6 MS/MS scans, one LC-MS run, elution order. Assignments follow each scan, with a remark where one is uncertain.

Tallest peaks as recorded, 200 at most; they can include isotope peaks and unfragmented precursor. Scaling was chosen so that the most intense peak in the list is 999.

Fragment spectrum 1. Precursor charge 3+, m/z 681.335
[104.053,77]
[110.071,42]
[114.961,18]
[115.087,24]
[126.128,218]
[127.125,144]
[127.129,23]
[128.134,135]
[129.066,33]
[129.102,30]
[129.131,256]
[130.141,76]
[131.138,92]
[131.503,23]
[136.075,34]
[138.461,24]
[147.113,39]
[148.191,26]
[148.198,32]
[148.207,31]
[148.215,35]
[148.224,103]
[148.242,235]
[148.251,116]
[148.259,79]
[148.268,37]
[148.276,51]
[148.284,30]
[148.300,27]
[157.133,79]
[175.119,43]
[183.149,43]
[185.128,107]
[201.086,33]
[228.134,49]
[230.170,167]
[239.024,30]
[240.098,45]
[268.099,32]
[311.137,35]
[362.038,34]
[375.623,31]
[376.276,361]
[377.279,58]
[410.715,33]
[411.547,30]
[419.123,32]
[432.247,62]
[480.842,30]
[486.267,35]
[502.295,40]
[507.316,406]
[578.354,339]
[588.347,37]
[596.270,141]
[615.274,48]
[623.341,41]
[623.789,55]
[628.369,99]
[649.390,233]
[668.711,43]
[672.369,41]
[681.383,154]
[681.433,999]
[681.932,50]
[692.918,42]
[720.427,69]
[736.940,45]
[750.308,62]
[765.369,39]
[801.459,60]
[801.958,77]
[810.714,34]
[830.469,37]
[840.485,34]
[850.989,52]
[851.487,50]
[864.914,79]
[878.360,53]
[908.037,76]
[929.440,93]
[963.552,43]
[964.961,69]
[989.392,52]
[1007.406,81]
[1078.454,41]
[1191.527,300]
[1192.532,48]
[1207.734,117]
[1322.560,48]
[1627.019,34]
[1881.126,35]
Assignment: LAEQAERYDDMAAAMK(+229.16) (near certain)
Peak labels:
  104.053 M immonium
  126.128 reporter ion
  127.125 reporter ion
  127.129 reporter ion
  128.134 reporter ion
  129.131 reporter ion
  130.141 reporter ion
  131.138 reporter ion
  136.075 Y immonium
  157.133 a2
  185.128 b2
  201.086 internal-AE
  230.170 intact tag
  376.276 y1
  377.279 y1 M+1
  507.316 y2
  578.354 y3
  596.270 b10++
  649.390 y4
  720.427 y5
  765.369 y11++
  864.914 y13++
  929.440 y14++
  964.961 y15++
  1191.527 b10
  1192.532 b10 M+1
  1322.560 b11

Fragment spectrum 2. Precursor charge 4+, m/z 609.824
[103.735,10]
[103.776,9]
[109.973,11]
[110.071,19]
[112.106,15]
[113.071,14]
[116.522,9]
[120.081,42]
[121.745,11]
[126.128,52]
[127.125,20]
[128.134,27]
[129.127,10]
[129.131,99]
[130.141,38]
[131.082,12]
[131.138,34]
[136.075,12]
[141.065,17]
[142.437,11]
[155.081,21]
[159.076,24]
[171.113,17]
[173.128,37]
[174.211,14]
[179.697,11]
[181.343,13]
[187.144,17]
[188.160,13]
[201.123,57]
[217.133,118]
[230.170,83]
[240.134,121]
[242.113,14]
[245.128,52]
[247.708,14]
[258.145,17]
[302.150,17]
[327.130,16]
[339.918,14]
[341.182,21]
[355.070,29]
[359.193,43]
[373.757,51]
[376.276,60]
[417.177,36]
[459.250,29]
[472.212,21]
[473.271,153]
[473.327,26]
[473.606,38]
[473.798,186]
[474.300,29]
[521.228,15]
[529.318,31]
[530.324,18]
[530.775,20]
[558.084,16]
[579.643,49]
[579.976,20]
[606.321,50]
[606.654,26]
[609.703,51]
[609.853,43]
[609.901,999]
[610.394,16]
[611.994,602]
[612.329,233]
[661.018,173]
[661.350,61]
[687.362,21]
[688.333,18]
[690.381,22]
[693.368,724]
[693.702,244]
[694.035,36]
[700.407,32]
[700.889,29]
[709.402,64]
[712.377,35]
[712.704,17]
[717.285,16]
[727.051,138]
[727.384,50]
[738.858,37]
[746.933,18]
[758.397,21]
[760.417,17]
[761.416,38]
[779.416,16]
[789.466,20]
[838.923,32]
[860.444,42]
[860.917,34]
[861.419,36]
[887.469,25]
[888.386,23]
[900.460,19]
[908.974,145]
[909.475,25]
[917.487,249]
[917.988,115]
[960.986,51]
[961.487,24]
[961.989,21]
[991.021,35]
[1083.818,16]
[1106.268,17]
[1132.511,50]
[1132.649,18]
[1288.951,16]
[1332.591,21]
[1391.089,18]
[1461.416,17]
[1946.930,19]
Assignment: GTVTPFPGFDERADAETLRK(+229.16) (near certain)
Peak labels:
  120.081 F immonium
  126.128 reporter ion
  127.125 reporter ion
  128.134 reporter ion
  129.127 reporter ion
  129.131 reporter ion
  130.141 reporter ion
  131.138 reporter ion
  141.065 b2-H2O
  155.081 internal-PG
  159.076 b2
  173.128 internal-TV-CO
  201.123 internal-TV
  217.133 internal-PF-CO
  230.170 intact tag
  240.134 b3-H2O
  245.128 internal-PF
  258.145 b3
  302.150 internal-FPG
  341.182 b4-H2O
  359.193 b4
  373.757 y4++
  376.276 y1
  417.177 internal-PGFD
  472.212 internal-DERA
  473.271 y10+++
  473.606 y10+++ M+1
  473.798 y6++
  474.300 y6++ M+1
  579.643 y13+++
  579.976 y13+++ M+1
  611.994 y14+++
  612.329 y14+++ M+1
  661.018 y15+++
  661.350 y15+++ M+1
  688.333 b13++
  693.368 y16+++
  693.702 y16+++ M+1
  694.035 y16+++ M+2
  700.889 y10-NH3++
  709.402 y10++
  727.051 y17+++
  727.384 y17+++ M+1
  758.397 y11-NH3++
  860.444 y13-NH3++
  908.974 y14-NH3++
  909.475 y14-NH3++ M+1
  917.487 y14++
  917.988 y14++ M+1
  991.021 y15++
  1132.649 y8

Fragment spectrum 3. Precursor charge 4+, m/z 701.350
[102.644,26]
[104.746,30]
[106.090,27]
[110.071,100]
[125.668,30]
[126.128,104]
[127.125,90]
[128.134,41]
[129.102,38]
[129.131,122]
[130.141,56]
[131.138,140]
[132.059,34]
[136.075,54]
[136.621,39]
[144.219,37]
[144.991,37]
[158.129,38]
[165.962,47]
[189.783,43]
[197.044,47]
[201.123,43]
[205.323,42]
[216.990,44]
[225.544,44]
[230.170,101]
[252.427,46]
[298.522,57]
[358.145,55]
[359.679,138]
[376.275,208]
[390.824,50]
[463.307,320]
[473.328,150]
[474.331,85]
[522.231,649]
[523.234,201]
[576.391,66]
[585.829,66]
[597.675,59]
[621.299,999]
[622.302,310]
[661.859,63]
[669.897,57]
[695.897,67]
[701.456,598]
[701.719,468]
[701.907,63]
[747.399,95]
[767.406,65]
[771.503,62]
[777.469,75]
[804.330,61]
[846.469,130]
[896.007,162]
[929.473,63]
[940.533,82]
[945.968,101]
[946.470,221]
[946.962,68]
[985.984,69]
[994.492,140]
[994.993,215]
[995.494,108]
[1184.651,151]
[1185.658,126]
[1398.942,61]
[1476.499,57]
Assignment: RSYDVPPPPMEPDHPFYSNISK(+229.16) (near certain)
Peak labels:
  110.071 H immonium
  126.128 reporter ion
  127.125 reporter ion
  128.134 reporter ion
  129.131 reporter ion
  130.141 reporter ion
  131.138 reporter ion
  136.075 Y immonium
  201.123 internal-IS
  230.170 intact tag
  358.145 internal-PME
  359.679 b6++
  376.275 y1
  463.307 y2
  522.231 b4
  523.234 b4 M+1
  576.391 y3
  621.299 b5
  622.302 b5 M+1
  767.406 y11++
  777.469 y5
  940.533 y6
  945.968 y14++
  946.470 y14++ M+1
  985.984 y15-NH3++
  994.492 y15++
  994.993 y15++ M+1
  995.494 y15++ M+2
  1184.651 y8
  1185.658 y8 M+1

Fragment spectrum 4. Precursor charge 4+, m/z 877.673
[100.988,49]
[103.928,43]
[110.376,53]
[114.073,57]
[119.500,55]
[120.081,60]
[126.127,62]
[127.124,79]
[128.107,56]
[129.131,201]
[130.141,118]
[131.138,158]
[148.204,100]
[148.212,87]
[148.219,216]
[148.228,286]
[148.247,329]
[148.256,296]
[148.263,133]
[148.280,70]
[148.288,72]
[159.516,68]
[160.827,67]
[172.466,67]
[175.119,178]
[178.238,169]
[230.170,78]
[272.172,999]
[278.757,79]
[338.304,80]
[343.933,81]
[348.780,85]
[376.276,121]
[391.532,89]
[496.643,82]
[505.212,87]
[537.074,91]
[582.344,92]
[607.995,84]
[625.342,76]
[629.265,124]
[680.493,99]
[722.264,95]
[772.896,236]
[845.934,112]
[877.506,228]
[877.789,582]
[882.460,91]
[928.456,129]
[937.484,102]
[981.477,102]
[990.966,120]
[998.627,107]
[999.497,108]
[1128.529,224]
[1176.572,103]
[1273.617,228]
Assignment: AYHEQLSVAEITNAC(+57.02)FEPANQMVK(+229.16)C(+57.02)DPR (very likely)
Peak labels:
  120.081 F immonium
  126.127 reporter ion
  127.124 reporter ion
  129.131 reporter ion
  130.141 reporter ion
  131.138 reporter ion
  175.119 y1
  230.170 intact tag
  272.172 y2
  629.265 b5
  772.896 y11++
  928.456 b8
  981.477 b9-H2O
  990.966 y14++
  999.497 b9
  1128.529 b10

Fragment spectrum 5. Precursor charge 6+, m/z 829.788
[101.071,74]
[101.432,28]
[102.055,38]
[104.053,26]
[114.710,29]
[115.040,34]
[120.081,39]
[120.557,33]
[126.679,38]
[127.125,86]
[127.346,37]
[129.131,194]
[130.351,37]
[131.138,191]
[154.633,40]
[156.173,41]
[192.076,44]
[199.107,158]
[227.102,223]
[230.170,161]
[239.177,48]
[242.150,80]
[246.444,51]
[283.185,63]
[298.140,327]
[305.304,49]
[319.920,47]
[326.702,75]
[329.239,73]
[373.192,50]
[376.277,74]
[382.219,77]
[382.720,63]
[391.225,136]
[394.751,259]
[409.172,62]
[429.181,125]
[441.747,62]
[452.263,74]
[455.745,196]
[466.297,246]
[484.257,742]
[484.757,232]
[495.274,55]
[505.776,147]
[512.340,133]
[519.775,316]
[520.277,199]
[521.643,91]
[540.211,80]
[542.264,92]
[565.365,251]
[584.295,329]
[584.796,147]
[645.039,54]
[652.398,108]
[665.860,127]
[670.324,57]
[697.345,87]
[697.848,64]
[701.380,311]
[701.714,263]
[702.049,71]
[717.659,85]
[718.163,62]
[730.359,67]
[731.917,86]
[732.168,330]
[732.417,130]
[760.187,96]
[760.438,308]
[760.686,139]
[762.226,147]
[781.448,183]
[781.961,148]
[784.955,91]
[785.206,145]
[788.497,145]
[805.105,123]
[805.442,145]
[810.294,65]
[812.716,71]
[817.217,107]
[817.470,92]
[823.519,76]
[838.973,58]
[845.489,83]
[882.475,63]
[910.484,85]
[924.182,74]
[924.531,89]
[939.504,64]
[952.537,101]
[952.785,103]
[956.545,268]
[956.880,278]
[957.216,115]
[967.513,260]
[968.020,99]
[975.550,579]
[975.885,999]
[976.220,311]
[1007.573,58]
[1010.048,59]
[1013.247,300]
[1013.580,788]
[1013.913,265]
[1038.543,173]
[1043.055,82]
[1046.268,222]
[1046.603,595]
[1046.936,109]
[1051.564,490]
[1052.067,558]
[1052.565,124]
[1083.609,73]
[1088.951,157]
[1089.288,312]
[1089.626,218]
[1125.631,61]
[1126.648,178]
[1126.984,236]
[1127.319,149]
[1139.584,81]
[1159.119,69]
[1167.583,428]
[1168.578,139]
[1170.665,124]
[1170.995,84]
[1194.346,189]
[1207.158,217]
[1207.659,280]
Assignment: (+229.16)-VHVSEEGAEPEAMLQVLGPK(+229.16)PTLPAGAEDTAK(+229.16)EDAANRK(+229.16) via the M+1 peak (very likely)
Peak labels:
  101.071 Q immonium
  102.055 E immonium
  104.053 M immonium
  127.125 reporter ion
  129.131 reporter ion
  131.138 reporter ion
  199.107 internal-PT
  227.102 internal-EP
  230.170 intact tag
  242.150 internal-LQ
  283.185 b3++
  298.140 internal-AEP
  326.702 b4++
  329.239 b1
  373.192 internal-MLQ
  376.277 y1
  382.219 b5-H2O++
  382.720 b5-H2O++ M+1
  391.225 b5++
  394.751 y5++
  429.181 internal-PEAM
  452.263 y6++
  455.745 b6++
  466.297 b2
  484.257 b7++
  484.757 b7++ M+1
  512.340 internal-GPK(+229.16)
  519.775 b8++
  520.277 b8++ M+1
  542.264 internal-PEAML
  565.365 b3
  584.295 b9++
  584.796 b9++ M+1
  652.398 b4
  670.324 internal-PEAMLQ
  697.345 b11++
  697.848 b11++ M+1
  701.380 y16+++
  701.714 y16+++ M+1
  702.049 y16+++ M+2
  781.448 b5
  788.497 y5
  805.105 y19+++
  805.442 y19+++ M+1
  838.973 y11++
  910.484 b6
  939.504 a7
  956.545 y21+++
  956.880 y21+++ M+1
  957.216 y21+++ M+2
  967.513 b7
  975.550 y22+++
  975.885 y22+++ M+1
  976.220 y22+++ M+2
  1013.247 y23+++
  1013.580 y23+++ M+1
  1013.913 y23+++ M+2
  1038.543 b8
  1043.055 y16-NH3++
  1046.268 y24+++
  1046.603 y24+++ M+1
  1046.936 y24+++ M+2
  1051.564 y16++
  1052.067 y16++ M+1
  1052.565 y16++ M+2
  1088.951 y25+++
  1089.288 y25+++ M+1
  1089.626 y25+++ M+2
  1126.648 y26+++
  1126.984 y26+++ M+1
  1127.319 y26+++ M+2
  1139.584 a9
  1167.583 b9
  1168.578 b9 M+1
  1207.158 y19++
  1207.659 y19++ M+1

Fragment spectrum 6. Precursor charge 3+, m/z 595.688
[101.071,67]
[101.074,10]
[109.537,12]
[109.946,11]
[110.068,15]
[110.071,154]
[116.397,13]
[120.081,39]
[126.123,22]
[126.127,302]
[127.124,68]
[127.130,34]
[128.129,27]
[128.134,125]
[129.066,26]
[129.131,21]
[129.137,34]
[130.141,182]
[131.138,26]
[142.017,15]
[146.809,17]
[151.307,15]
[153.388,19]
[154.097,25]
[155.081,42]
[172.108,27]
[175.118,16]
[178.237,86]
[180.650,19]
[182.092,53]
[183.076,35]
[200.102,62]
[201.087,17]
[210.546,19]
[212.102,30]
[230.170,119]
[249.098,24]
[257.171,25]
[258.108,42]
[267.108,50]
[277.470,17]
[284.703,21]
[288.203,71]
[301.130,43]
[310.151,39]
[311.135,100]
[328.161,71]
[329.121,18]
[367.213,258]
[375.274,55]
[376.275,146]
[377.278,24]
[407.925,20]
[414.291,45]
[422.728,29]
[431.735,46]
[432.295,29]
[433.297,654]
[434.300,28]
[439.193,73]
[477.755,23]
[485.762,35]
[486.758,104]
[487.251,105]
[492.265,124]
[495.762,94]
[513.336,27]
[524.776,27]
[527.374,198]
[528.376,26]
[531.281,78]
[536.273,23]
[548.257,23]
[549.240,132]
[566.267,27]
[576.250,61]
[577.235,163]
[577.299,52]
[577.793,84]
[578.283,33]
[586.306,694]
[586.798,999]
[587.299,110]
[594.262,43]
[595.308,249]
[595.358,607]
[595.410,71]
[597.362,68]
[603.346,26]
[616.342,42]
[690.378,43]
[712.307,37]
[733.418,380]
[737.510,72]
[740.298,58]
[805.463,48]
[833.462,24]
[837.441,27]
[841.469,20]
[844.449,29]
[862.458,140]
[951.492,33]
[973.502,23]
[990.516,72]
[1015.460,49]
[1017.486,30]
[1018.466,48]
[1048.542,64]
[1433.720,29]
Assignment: (+229.16)-IALPLPNFSSLN(+0.98)LR (likely)
Peak labels:
  120.081 F immonium
  126.123 reporter ion
  126.127 reporter ion
  127.124 reporter ion
  127.130 reporter ion
  128.129 reporter ion
  128.134 reporter ion
  129.131 reporter ion
  129.137 reporter ion
  130.141 reporter ion
  131.138 reporter ion
  175.118 y1
  230.170 intact tag
  288.203 y2
  414.291 b2
  524.776 y9++
  527.374 b3
  528.376 b3 M+1
  603.346 y5
  690.378 y6
  737.510 b5
  837.441 y7
  951.492 y8
  1048.542 y9

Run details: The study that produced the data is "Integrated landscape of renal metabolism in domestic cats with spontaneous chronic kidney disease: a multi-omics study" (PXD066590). Material from Felis catus was analysed. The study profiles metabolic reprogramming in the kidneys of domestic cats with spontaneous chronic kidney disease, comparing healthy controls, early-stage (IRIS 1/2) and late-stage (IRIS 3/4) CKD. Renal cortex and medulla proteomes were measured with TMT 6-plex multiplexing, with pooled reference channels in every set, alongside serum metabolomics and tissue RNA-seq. Experimental condition: material: kidney medulla. Proteolytic enzyme: trypsin. The instrument used was Orbitrap Fusion Lumos.